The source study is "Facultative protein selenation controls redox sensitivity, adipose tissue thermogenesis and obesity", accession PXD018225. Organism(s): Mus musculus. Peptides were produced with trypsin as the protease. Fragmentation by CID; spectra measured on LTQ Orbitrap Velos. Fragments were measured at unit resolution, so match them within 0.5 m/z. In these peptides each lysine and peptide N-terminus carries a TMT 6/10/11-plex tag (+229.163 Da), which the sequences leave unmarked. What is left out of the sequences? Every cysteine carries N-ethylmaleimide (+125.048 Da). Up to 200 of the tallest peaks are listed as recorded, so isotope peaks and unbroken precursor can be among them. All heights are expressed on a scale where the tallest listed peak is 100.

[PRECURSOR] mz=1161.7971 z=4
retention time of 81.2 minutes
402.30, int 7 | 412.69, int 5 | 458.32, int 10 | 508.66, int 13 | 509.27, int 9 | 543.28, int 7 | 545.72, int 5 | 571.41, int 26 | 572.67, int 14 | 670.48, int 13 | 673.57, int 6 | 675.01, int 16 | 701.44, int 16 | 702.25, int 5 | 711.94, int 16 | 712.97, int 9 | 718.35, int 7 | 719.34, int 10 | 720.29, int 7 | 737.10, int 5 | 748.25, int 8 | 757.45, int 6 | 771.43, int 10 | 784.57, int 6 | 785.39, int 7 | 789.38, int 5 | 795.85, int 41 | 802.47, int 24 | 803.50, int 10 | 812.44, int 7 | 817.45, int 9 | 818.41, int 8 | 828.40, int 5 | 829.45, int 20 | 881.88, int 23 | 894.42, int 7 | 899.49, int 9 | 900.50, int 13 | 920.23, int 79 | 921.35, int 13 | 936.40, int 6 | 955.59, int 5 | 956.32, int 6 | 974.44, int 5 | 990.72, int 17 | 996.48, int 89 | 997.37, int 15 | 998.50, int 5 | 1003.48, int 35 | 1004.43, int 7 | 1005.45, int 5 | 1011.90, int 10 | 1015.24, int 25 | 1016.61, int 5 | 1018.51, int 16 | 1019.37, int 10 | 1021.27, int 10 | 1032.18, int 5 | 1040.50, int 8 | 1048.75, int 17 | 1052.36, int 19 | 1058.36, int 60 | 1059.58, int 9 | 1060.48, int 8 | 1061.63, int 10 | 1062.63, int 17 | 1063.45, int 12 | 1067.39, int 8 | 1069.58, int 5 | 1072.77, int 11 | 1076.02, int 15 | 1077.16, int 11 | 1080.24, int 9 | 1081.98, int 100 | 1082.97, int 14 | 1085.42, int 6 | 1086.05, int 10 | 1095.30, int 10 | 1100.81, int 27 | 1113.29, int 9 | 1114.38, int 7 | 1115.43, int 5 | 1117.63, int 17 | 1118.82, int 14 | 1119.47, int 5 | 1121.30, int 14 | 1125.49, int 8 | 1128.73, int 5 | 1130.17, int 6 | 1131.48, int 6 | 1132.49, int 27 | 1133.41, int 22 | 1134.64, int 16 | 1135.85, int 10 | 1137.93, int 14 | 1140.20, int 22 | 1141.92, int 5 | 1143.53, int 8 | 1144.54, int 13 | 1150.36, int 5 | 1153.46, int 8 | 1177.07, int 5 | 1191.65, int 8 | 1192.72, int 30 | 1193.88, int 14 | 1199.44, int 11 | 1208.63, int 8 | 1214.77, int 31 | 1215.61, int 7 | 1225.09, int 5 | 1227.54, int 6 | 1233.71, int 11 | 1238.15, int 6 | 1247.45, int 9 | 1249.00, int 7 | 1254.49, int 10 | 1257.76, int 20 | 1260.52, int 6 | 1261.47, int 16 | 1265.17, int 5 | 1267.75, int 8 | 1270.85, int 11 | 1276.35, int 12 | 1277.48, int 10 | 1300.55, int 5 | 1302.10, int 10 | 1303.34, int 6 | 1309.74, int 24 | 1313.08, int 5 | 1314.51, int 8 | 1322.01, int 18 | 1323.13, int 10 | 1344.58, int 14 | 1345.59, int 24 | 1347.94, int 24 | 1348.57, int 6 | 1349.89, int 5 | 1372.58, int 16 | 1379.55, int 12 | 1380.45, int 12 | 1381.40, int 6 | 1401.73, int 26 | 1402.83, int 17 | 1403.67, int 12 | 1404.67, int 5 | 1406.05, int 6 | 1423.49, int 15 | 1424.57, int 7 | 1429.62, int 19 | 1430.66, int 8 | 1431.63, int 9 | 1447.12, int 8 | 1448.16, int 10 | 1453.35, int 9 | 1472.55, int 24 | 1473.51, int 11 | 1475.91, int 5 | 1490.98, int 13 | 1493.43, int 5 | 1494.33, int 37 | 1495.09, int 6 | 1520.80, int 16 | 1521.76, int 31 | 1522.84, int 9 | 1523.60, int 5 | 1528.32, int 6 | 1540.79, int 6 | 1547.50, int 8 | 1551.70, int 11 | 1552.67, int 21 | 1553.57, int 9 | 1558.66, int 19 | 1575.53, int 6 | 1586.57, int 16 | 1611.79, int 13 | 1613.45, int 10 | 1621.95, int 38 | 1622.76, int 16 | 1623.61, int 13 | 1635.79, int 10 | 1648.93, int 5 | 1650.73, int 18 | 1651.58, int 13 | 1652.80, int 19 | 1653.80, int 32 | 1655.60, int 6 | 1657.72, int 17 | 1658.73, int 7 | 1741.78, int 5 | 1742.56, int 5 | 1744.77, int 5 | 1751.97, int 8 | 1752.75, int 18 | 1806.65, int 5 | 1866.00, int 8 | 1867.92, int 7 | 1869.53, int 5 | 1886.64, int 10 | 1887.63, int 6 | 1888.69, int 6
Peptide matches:
* KVDVDEYDEN(deam)KFVDEEDGGDGQAGPDEGEVDSCLR - fair, 65%
* KVDVDEYDENKFVDEEDGGDGQAGPDEGEVDSCLR isolated at M+1 - speculative, 20%
* none of these - speculative, 15%
Protein match: Actin-related protein 2/3 complex subunit 5 (Arpc5, Q9CPW4)
Residues: 13-47
Organism: Mus musculus
Observed mass: 4643.159 Da
Fragment annotation (top candidate): 711.94 b_8++; 718.35 y_5; 784.57 b_3-NH3; 817.45 y_6; 900.50 b_4; 920.23 b_17+++; 996.48 b_20+++; 1003.48 y_8; 1004.43 y_8 M+1; 1058.36 b_22+++; 1081.98 b_23+++; 1086.05 b_12++; 1132.49 y_9; 1133.41 y_9 M+1; 1144.54 b_6; 1214.77 b_27+++; 1247.45 y_10; 1257.76 b_15++; 1344.58 y_11; 1401.73 y_12; 1402.83 y_12 M+1; 1472.55 y_13; 1473.51 y_13 M+1; 1494.33 b_20++; 1547.50 y_26++; 1551.70 b_9; 1611.79 y_27++; 1621.95 b_23++; 1650.73 b_24++; 1657.72 y_15; 1658.73 y_15 M+1; 1886.64 y_18; 1887.63 y_18 M+1